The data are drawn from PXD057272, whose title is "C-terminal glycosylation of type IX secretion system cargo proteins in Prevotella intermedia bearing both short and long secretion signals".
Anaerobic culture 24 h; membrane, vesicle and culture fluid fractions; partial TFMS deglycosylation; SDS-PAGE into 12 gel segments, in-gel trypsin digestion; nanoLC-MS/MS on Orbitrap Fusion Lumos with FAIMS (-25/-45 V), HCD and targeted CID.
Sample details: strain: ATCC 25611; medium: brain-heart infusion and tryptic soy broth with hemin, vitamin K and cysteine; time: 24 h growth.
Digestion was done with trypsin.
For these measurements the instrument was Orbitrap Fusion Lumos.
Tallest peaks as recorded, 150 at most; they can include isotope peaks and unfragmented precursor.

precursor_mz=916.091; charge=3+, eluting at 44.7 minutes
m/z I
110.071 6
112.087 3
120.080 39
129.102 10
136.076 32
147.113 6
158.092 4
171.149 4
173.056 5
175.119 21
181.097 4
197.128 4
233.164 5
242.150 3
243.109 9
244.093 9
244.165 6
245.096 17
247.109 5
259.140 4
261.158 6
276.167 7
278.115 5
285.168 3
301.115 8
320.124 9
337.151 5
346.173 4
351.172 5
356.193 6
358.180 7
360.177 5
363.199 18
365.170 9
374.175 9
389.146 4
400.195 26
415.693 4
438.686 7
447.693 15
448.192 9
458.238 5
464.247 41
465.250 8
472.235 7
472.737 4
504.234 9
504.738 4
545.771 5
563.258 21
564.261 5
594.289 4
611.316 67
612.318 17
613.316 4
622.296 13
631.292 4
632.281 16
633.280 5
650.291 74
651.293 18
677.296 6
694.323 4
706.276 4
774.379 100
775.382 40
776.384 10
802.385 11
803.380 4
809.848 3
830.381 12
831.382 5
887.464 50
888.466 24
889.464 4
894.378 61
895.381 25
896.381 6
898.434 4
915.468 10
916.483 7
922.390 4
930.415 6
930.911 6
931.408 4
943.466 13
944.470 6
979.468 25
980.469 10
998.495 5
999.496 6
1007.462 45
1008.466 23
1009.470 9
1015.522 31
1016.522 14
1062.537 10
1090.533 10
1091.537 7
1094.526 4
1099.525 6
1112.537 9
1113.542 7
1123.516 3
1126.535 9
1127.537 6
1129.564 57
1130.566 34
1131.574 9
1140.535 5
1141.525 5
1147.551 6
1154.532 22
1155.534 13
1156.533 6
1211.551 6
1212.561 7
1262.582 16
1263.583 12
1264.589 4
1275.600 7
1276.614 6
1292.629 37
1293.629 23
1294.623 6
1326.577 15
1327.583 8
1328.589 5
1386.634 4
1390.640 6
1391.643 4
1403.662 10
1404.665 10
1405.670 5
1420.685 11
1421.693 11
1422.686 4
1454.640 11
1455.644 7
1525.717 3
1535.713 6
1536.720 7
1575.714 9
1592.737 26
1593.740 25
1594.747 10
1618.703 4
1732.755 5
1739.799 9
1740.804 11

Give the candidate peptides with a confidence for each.
  RQDYSPM(ox)LFGDQYNQLYFTSTR - almost certain, 99%

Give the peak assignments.
774.38 = y6 | 650.29 = b5 | 611.32 = y5 | 894.38 = b7 | 1129.56 = y9 | 887.46 = y7 | 1007.46 = b8 | 464.25 = y4 | 775.38 = y6 13C | 120.08 = Imm-F | 1292.63 = y10 | 1130.57 = y9 13C | 136.08 = Imm-Y | 1015.52 = y8 | 400.20 = b3 | 1592.74 = y13 | 979.47 = a8 | 895.38 = b7 13C | 1593.74 = y13 13C | 888.47 = y7 13C | 1008.47 = b8 13C | 1293.63 = y10 13C | 1154.53 = b9 | 563.26 = b4 | 175.12 = y1 | 363.20 = y3 | 651.29 = b5 13C | 612.32 = y5 13C | 245.10 = internal PM(ox) | 632.28 = b5-H2O | 1262.58 = b11-CH4SO | 447.69 = b7^2 | 1326.58 = b11 | 1016.52 = y8 13C | 622.30 = a5 | 943.47 = b8-CH4SO | 1155.53 = b9 13C | 1263.58 = b11-CH4SO 13C | 830.38 = b7-CH4SO | 1420.69 = y11 | 1740.80 = y14 13C | 1454.64 = b12 | 1421.69 = y11 13C | 1403.66 = y11-NH3 | 980.47 = a8 13C | 1404.67 = y11-NH3 13C | 776.38 = y6 13C2 | 1090.53 = b9-CH4SO | 1594.75 = y13 13C2 | 374.18 = b6^2 | 1131.57 = y9 13C2 | 244.09 = internal QD | 320.12 = internal FGD | 1739.80 = y14 | 243.11 = internal NQ | 1575.71 = y13-NH3 | 1126.54 = a9 | 1112.54 = y9-NH3 | 448.19 = b7^2 13C | 504.23 = b8^2 | 1009.47 = b8 13C2 | 365.17 = b6-H2O^2 | 465.25 = y4 13C | 1327.58 = b11 13C | 301.12 = internal GDQ | 276.17 = y2 | 1091.54 = b9-CH4SO 13C | 1536.72 = y12 13C | 1275.60 = y10-NH3 | 1212.56 = b10 13C | 1113.54 = y9-NH3 13C | 1455.64 = b12 13C | 438.69 = b7-H2O^2 | 358.18 = internal PM(ox)L | 1294.62 = y10 13C2 | 944.47 = b8-CH4SO 13C | 1211.55 = b10 | 930.91 = b15^2 13C | 1535.71 = y12 | 1156.53 = b9 13C2 | 896.38 = b7 13C2 | 1147.55 = b10-CH4SO | 261.16 = internal LF | 1276.61 = y10-NH3 13C | 356.19 = internal NQL | 1390.64 = b12-CH4SO | 1127.54 = a9 13C | 677.30 = internal PM(ox)LFGD | 999.50 = y8-NH3 13C | 930.42 = b15^2 | 233.16 = internal LF-CO | 998.50 = y8-NH3 | 831.38 = b7-CH4SO 13C | 173.06 = internal GD | 1405.67 = y11-NH3 13C2 | 564.26 = b4 13C | 278.12 = internal YN | 633.28 = b5-H2O 13C | 1328.59 = b11 13C2 | 1264.59 = b11-CH4SO 13C2 | 1422.69 = y11 13C2 | 1391.64 = b12-CH4SO 13C | 346.17 = y3-NH3 | 931.41 = b15^2 13C2 | 504.74 = b8^2 13C | 613.32 = y5 13C2 | 594.29 = y5-NH3 | 259.14 = y2-NH3 | 158.09 = y1-NH3 | 889.46 = y7 13C2 | 112.09 = Imm-R-NH3 | 285.17 = b2 | 242.15 = internal QL

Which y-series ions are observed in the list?
y1, y2, y3, y4, y5, y6, y7, y8, y9, y10, y11, y12, y13 and y14.

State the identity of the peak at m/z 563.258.
m/z 563.258 = b4; the first 4 residues (RQDY), charge 1+.

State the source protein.
OmpA-like domain-containing protein (CUC04_03535, A0A2G9IFM1), residues 180 to 201 (not unique: other genes encoding it, 13).